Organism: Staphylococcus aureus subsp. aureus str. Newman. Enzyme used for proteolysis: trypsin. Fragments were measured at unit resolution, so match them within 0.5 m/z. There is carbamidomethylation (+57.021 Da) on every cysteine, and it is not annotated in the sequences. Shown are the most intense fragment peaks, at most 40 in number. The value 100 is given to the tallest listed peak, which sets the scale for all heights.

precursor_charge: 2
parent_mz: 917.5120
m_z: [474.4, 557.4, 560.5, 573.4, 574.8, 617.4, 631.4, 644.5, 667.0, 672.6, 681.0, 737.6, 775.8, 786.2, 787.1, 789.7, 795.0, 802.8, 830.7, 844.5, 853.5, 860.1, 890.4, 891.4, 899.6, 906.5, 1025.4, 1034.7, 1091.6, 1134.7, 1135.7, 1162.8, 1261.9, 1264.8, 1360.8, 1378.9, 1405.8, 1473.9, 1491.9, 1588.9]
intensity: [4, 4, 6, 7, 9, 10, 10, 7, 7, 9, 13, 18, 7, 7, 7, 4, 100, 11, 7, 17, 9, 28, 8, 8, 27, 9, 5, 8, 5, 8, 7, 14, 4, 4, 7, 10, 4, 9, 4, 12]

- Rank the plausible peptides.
  DTSLRVPHGAGGIVLDVK
Match confidence: 99%

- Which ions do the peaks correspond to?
  * 795.0 = b16++
* 860.1 = y17++
* 737.6 = b15++
* 844.5 = b17++
* 1162.8 = y12+
* 681.0 = b14++
* 1588.9 = b16+
* 631.4 = y13++ or b13++
* 853.5 = y9-H2O+
* 672.6 = b6+
* 906.5 = b8+
* 1473.9 = b15+
* 574.8 = b12++
* 1034.7 = b10+
* 1360.8 = b14+
* 644.5 = a6+
* 1091.6 = b11+
* 474.4 = y4+

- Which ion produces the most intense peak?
  For m/z 795.0, the assignment is b16++: the first 16 residues (DTSLRVPHGAGGIVLD), charge 2+.

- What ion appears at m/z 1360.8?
  m/z 1360.8 = b14+; the first 14 residues (DTSLRVPHGAGGIV), charge 1+.

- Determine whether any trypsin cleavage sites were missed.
  Missed cleavage count: 1; located after R5.